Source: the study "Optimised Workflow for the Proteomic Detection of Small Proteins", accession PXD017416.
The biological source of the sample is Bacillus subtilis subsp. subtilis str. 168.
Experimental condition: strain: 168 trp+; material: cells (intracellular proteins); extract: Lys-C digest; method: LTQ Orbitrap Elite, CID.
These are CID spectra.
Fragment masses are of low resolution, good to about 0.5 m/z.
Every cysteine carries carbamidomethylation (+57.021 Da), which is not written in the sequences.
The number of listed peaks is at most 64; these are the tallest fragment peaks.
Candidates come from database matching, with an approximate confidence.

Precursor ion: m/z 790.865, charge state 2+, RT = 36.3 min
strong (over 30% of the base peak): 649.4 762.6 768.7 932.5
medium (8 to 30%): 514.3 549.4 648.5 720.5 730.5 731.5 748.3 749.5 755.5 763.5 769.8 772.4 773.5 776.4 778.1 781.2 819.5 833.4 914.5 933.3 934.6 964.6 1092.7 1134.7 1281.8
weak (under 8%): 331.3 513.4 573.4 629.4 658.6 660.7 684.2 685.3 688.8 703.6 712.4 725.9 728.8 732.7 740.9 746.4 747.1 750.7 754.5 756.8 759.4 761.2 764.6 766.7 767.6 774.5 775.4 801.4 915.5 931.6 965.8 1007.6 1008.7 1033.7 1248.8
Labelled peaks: 649.4 (y5) | 730.5 (b7-H2O) | 748.3 (b7) | 762.6 (y6) | 763.5 (y6 13C) | 801.4 (b8-H2O) | 819.5 (b8) | 833.4 (y7) | 914.5 (b9-H2O) | 932.5 (b9) | 964.6 (y8) | 1092.7 (y9)
Matches:
- SDSAQQMAIPEFEK (0.90)
Modified residues: none; Monoisotopic mass: 1579.7188 Da; Explained intensity: 41%; Bonds covered: 5 of 13; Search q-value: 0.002; From protein: Protein AroA(G) (aroA, P39912); Species: Bacillus subtilis; Observed mass: 1579.715 Da; Cleavage: one end was not made by the enzyme; Stretches of unproven order: S1-Q5, P10-K14